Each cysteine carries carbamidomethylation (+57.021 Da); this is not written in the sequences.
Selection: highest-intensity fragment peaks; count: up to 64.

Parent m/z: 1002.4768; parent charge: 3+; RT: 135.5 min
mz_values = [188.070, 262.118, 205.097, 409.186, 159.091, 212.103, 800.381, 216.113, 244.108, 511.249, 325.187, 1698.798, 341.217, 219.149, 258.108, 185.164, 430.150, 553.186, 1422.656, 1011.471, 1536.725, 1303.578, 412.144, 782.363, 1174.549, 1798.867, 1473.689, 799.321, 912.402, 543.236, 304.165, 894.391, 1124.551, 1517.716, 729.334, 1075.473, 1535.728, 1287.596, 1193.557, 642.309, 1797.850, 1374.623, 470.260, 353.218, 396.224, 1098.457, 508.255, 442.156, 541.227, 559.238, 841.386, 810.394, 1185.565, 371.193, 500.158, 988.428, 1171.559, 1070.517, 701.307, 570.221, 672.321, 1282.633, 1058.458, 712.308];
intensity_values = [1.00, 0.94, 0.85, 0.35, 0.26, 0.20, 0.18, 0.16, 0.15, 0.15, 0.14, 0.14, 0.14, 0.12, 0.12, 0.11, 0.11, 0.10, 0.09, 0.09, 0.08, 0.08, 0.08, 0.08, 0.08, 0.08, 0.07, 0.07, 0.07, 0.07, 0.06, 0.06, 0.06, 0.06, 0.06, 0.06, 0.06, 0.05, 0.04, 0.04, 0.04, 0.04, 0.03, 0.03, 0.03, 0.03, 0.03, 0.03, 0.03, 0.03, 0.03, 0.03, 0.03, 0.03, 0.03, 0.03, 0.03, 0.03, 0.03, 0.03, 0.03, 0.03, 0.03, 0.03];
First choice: VLQEGDSAPNIADLSTEENHTLYVFGW
Estimated probability: 90%
Alternative assignments: -
PTMs: none; Elemental formula: C134H197N33O46; Theoretical neutral mass: 3004.4090 Da; Backbone bonds with an ion: 11 of 26; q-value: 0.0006; Measured neutral mass: 3004.409 Da; Cleavage: one end was not made by the enzyme
Fragment ions:
m/z 159.091: imm. W
m/z 185.164: a2
m/z 205.097: y1
m/z 212.103: PN internal
m/z 244.108: y2-H2O
m/z 258.108: QE internal
m/z 262.118: y2
m/z 304.165: VFG internal
m/z 325.187: PNI internal
m/z 341.217: b3
m/z 371.193: LQE internal
m/z 396.224: APNI internal
m/z 409.186: y3
m/z 470.260: b4
m/z 508.255: y4
m/z 511.249: PNIAD internal
m/z 642.309: b6
m/z 712.308: b7-NH3
m/z 729.334: b7
m/z 782.363: b8-H2O
m/z 800.381: b8
m/z 1011.471: b10
m/z 1124.551: b11

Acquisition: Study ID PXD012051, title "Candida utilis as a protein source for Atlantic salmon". Sample origin: Salmo salar. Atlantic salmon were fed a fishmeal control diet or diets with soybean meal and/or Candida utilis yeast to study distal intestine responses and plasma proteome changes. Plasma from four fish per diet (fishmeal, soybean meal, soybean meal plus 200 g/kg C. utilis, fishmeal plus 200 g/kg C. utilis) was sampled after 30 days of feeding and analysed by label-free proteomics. Sample conditions: material: blood plasma. Digestion protease: trypsin. Acquired on Q Exactive.